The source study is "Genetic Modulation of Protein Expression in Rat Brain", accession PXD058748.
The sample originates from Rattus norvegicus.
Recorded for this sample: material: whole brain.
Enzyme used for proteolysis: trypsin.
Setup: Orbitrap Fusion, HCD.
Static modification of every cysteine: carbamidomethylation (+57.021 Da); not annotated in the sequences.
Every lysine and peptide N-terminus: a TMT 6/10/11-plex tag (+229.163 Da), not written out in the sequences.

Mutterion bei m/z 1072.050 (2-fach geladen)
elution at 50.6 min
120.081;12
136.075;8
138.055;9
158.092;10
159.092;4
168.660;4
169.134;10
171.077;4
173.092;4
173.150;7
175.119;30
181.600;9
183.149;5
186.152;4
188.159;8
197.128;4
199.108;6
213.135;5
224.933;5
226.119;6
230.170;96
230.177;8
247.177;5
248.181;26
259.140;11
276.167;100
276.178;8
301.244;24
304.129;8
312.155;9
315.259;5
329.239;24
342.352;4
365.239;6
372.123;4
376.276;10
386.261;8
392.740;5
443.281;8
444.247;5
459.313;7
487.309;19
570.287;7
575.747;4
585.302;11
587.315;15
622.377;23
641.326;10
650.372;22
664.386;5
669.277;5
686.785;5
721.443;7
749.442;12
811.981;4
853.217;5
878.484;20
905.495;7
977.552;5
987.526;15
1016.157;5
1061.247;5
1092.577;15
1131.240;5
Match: VGTYVEVDM(ox)FGLPVDTR
How sure: very strong
Also possible: none close
Formula: C93[13C]4H152N21[15N]O30S; Calculated monoisotopic mass: 2142.0870 Da; Explained intensity: 67%; Backbone bonds with an ion: 11 of 16; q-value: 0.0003; Protein: 1-phosphatidylinositol 4,5-bisphosphate phosphodiesterase beta-1 (Plcb1, P10687); Species: Rattus norvegicus; Measured neutral mass: 2142.085 Da; Stretches of unproven order: M9-L12, P13-D15
Ion assignments: y1 (175.119), y2 (276.167), y5 (587.315), b1 (329.239), b2 (386.261), b3 (487.309), b4 (650.372), b5 (749.442), b6 (878.484), b7 (977.552), b8 (1092.577), y1-NH3 (158.092), y2-NH3 (259.140), y5-NH3 (570.287), y9-CH4SO (987.526), a1 (301.244), a3 (459.313), a4 (622.377), a5 (721.443), PV-CO internal (169.134), PV internal (197.128), PVD internal (312.155), immonium F (120.081), immonium Y (136.075), tag ion (230.170)